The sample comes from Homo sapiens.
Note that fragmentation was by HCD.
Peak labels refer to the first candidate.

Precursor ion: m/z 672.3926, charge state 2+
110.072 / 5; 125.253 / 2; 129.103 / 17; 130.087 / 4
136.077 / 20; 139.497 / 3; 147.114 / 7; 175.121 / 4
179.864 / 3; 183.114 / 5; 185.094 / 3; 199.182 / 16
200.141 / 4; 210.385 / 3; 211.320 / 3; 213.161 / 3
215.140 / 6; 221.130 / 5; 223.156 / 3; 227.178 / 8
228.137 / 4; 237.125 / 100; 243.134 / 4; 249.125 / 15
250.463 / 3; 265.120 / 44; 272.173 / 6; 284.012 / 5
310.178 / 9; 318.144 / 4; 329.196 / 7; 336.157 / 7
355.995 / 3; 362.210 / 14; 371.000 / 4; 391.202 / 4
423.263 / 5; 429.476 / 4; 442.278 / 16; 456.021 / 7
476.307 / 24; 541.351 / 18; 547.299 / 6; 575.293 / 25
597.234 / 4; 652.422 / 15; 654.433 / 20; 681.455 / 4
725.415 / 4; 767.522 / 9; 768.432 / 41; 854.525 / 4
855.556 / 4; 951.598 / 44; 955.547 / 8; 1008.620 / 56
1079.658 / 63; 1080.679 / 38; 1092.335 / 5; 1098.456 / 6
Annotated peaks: y1 = 175.121, y2 = 272.173, y3 = 329.196, y4 = 442.278, y5 = 541.351, y6 = 654.433, y7 = 767.522, y9 = 951.598, y9(2+) = 476.307, y10 = 1008.620, y11 = 1079.658, b2 = 265.120, b3 = 336.157, b3-18 = 318.144, a2 = 237.125, internal-PS = 185.094, internal-LL-28 = 199.182, internal-LV = 213.161, internal-LL = 227.178, Y immonium = 136.077
Top candidate: TYAGPSLLVLGPR
Confidence: 0.99
Modified residues: none | Formula: C62H102N16O17 | Theoretical neutral mass: 1342.7609 Da | Precursor error: +7.3 ppm | Cleavages seen: 10 of 12 | Source protein: Unconventional myosin-XVIIIa (MYO18A, Q92614) | Protein's organism: Homo sapiens | Neutral mass: 1342.771 Da